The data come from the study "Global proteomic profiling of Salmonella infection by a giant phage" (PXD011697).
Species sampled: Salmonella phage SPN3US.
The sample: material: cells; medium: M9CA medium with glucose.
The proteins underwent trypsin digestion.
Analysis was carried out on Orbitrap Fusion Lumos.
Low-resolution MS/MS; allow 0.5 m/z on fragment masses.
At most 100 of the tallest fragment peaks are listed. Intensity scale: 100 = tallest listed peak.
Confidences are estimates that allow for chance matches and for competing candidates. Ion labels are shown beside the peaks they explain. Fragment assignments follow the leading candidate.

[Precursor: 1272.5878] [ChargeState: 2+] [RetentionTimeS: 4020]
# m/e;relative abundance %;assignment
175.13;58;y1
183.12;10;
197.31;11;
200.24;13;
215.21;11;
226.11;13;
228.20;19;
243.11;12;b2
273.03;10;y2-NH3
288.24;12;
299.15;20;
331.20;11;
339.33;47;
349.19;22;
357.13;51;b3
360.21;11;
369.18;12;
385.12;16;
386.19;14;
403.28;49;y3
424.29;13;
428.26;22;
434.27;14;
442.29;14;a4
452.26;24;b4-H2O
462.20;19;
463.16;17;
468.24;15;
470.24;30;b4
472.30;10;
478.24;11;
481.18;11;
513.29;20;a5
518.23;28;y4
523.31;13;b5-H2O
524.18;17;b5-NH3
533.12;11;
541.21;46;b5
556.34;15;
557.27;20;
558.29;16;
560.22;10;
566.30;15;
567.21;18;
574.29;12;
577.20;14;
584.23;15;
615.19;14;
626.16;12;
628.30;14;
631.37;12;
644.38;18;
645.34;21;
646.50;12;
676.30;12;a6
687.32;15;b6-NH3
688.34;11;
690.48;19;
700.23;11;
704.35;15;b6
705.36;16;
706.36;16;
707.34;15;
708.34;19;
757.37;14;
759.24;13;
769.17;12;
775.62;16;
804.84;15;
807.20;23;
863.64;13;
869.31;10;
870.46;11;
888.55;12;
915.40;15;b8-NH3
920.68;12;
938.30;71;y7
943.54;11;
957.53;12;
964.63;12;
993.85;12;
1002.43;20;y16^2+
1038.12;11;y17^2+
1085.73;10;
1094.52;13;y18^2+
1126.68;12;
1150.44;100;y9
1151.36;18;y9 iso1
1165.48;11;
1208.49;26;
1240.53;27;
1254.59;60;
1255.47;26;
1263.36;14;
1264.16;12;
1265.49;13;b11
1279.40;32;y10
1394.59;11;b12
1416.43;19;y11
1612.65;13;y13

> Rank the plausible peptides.
EINLAYNNPVHEPDYQEDLDR (99%)

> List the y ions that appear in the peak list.
y1, y3, y4, y7, y9, y10, y11, y13, y16, y17 and y18.

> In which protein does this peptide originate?
Putative virion structural protein 9 (SPN3US_0082, G5DEH5), residues 320 to 340.

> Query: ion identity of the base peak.
Assignment for m/z 1150.44: y9, i.e. the last 9 residues (PDYQEDLDR), charge 1+.